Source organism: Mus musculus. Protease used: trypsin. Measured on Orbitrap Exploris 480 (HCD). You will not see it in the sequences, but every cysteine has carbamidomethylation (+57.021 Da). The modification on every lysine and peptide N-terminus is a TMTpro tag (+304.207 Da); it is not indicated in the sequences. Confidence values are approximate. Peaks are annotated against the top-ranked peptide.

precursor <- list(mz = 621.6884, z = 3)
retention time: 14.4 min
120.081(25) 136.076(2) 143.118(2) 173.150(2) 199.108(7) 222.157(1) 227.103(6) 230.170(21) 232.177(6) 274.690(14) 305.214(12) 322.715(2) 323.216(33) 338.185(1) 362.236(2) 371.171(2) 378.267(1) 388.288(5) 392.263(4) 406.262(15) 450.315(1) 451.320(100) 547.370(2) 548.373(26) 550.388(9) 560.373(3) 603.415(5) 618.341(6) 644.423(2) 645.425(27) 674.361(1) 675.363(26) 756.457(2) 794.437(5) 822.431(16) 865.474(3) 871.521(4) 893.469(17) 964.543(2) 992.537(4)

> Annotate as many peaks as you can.
120.08  imm. F
199.11  int. PE-CO
227.10  int. PE
274.69  y2++
305.21  tag ion
323.22  y3++
378.27  a1
406.26  b1
451.32  y1
548.37  y2
618.34  b3
645.43  y3
675.36  b4
756.46  y4-H2O
794.44  a5
822.43  b5
865.47  a6
871.52  y5
893.47  b6
964.54  a7
992.54  b7

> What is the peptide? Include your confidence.
TPDGFAVPEPPK (near certain, 99%)

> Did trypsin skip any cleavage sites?
Zero missed sites.

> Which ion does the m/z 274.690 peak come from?
The ion y2++ accounts for m/z 274.690: the last 2 residues (PK), charge 2+.

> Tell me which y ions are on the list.
y1, y2, y3 and y5.

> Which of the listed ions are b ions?
b1, b3, b4, b5, b6 and b7.